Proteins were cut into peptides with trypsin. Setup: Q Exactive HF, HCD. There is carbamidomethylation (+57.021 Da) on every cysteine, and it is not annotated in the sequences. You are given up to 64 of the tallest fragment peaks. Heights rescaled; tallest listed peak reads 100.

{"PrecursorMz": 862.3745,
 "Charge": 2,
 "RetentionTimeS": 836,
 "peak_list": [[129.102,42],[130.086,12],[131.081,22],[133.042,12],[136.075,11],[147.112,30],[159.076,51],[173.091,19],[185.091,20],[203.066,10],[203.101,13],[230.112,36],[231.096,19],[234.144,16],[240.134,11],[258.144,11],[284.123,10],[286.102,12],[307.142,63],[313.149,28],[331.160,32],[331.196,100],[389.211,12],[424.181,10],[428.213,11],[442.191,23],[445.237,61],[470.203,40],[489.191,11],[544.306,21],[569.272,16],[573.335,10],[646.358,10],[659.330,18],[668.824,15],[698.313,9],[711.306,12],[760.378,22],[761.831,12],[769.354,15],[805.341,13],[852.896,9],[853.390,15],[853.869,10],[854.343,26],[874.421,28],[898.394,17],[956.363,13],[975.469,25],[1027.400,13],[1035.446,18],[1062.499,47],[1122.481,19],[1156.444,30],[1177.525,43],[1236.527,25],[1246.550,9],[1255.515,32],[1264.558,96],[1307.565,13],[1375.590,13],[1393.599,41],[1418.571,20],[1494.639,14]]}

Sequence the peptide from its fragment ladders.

Precursor m/z = 862.3745, charge = 2+, neutral mass = 1722.734 Da.

y fragments, read from the C-terminus, starting with one water and one proton (19.018):
y1 147.112: +128.094 = K
y2 234.144: +87.032 = S
y3 331.196: +97.052 = P
y4 445.237: +114.041 = N
y5 544.306: +99.069 = V
y6 659.330: +115.024 = D
y7 760.378: +101.048 = T
y8 874.421: +114.043 = N
y9 975.469: +101.048 = T
y10 1062.499: +87.030 = S
y11 1177.525: +115.026 = D
y12 1264.558: +87.033 = S
y13 1393.599: +129.041 = E
y14 1494.639: +101.040 = T
Gap between the last y ion and the whole peptide (MH+): 229.10 = a gap that fits Q + T (order open)

The b series goes from the N-terminus, and its starting value is a proton (1.007):
b2 159.076: +158.069 = a gap that fits A + S, or G + T (order open)
b3 230.112: +71.036 = A
b4 331.160: +101.048 = T

These steps get as far as [158.069]ATESDSTNTDVNPSK, leaving the gaps open.

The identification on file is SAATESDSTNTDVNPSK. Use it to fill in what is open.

SA accounts for the 158.069 gap (calc. 158.069).
Its calculated mass is 1722.754 Da, and the precursor gives 1722.734.

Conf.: 0.90
Matched peaks: {"129.102": "y1-18", "130.086": "y1-17", "131.081": "a2", "147.112": "y1", "159.076": "b2", "173.091": "internal-AT", "185.091": "internal-PS", "203.066": "internal-SD", "203.101": "internal-TE-28", "230.112": "b3", "231.096": "internal-TE", "234.144": "y2", "313.149": "b4-18", "331.160": "b4", "331.196": "y3", "428.213": "y4-17", "442.191": "b5-18", "445.237": "y4", "544.306": "y5", "659.330": "y6", "760.378": "y7", "853.869": "prec-17^2+", "874.421": "y8", "975.469": "y9", "1062.499": "y10", "1177.525": "y11", "1246.550": "y12-18", "1264.558": "y12", "1375.590": "y13-18", "1393.599": "y13", "1494.639": "y14"}